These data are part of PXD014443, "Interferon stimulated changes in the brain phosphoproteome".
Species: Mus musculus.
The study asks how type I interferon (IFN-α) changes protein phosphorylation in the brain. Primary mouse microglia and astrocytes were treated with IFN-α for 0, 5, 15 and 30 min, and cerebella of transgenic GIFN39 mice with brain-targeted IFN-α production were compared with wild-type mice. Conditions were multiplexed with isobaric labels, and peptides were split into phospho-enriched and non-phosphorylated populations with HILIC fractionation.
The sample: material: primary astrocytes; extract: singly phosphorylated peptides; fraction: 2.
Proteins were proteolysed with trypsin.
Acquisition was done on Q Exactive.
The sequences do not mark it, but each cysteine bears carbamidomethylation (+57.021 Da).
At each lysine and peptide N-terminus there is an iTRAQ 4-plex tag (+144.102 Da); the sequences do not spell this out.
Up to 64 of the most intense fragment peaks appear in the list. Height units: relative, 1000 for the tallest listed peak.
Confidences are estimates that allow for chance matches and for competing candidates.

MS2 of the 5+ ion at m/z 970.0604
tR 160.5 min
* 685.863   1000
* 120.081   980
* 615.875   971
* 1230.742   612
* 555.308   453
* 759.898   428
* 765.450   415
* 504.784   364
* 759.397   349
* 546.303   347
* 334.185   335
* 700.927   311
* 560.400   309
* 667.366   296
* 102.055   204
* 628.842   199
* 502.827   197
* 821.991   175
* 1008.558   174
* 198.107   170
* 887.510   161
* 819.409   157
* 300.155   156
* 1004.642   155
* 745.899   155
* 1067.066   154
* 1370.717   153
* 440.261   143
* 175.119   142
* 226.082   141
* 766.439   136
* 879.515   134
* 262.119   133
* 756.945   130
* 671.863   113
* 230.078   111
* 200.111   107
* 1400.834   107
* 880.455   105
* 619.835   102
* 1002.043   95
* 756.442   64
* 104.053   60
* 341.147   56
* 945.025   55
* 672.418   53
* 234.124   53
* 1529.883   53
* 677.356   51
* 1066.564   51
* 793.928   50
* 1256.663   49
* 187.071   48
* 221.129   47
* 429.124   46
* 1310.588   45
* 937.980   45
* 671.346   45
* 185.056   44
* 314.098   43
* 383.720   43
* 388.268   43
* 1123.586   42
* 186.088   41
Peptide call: RPPGDVLETFNFLENADDS(+79.97)DEEENDMIEGIPEGKDKLR, confident
Modifications: phosphorylation on S19 | Formula: C196[13C]9H322N52[15N]3O76PS | Calculated mass: 4845.2694 Da | Error: -0.8 ppm | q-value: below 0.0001 | Protein: Striatin-3 (Strn3, Q9ERG2)
Peaks accounted for:
* 102.055 = immonium E
* 104.053 = immonium M
* 120.081 = immonium F
* 175.119 = y1
* 186.088 = int NA
* 187.071 = int AD
* 230.078 = int ND
* 234.124 = int FN-CO
* 262.119 = int FN
* 300.155 = int IEG
* 334.185 = b5²⁺
* 383.720 = b6²⁺
* 440.261 = b7²⁺
* 502.827 = y6²⁺
* 504.784 = b8²⁺
* 546.303 = b9-H2O²⁺
* 555.308 = b9²⁺
* 560.400 = y3
* 615.875 = y8²⁺
* 619.835 = b10-H2O²⁺
* 628.842 = b10²⁺
* 667.366 = b5
* 671.346 = int PEGKD
* 672.418 = y9²⁺
* 677.356 = b11-NH3²⁺
* 685.863 = b11²⁺
* 700.927 = y10²⁺
* 756.442 = y11-H2O²⁺
* 759.397 = b12²⁺
* 759.898 = b12²⁺+i
* 765.450 = y11²⁺
* 766.439 = b6
* 821.991 = y12²⁺
* 879.515 = b7
* 880.455 = b14²⁺
* 887.510 = y13²⁺
* 945.025 = y14²⁺
* 1002.043 = y15²⁺
* 1004.642 = y6
* 1008.558 = b8
* 1066.564 = y16²⁺
* 1230.742 = y8
* 1256.663 = b10
* 1370.717 = b11
* 1400.834 = y10
* 1529.883 = y11